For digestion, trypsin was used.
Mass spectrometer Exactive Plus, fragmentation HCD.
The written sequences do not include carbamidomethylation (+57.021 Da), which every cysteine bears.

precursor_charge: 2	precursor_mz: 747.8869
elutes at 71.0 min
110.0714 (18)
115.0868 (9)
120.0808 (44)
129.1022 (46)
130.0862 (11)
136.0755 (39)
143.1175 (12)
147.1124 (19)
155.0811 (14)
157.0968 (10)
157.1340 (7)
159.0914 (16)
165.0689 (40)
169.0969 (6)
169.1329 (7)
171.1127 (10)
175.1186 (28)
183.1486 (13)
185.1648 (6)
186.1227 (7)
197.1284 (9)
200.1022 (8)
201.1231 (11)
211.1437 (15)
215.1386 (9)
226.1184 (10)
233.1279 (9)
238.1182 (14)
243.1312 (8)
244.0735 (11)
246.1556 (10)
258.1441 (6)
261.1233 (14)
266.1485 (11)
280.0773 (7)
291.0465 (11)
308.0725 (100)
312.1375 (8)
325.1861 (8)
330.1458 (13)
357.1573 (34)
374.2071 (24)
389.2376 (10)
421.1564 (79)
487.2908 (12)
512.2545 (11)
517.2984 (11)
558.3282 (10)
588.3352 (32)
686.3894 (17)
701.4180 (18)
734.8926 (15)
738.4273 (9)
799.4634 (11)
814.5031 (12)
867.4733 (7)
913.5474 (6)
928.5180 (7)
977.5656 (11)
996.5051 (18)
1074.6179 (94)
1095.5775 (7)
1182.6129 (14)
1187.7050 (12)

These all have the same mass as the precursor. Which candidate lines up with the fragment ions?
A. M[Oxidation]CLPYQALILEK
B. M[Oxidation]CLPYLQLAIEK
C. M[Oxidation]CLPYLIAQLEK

Pick C, M[Oxidation]CLPYLIAQLEK. The b and y ions that match come to 8 for A, 9 for B and 11 for C.

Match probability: 99%
Identified fragments: 308.0725 -> b2, 1074.6179 -> y9, 421.1564 -> b3, 129.1022 -> y1-H2O, 136.0755 -> immonium Y, 357.1573 -> b3-CH4SO, 588.3352 -> y5, 374.2071 -> int. LPY, 147.1124 -> y1, 701.4180 -> y6, 686.3894 -> int. PYLIAQ, 211.1437 -> int. LP, 261.1233 -> int. PY, 183.1486 -> int. LP-CO, 814.5031 -> y7, 487.2908 -> int. LPYL, 1187.7050 -> y10, 130.0862 -> y1-NH3, 517.2984 -> y4, 977.5656 -> y8, 244.0735 -> b2-CH4SO, 558.3282 -> int. PYLIA, 389.2376 -> y3, 215.1386 -> int. LE-CO, 233.1279 -> int. PY-CO, 243.1312 -> int. LE, 200.1022 -> int. AQ, 280.0773 -> a2, 258.1441 -> y2-H2O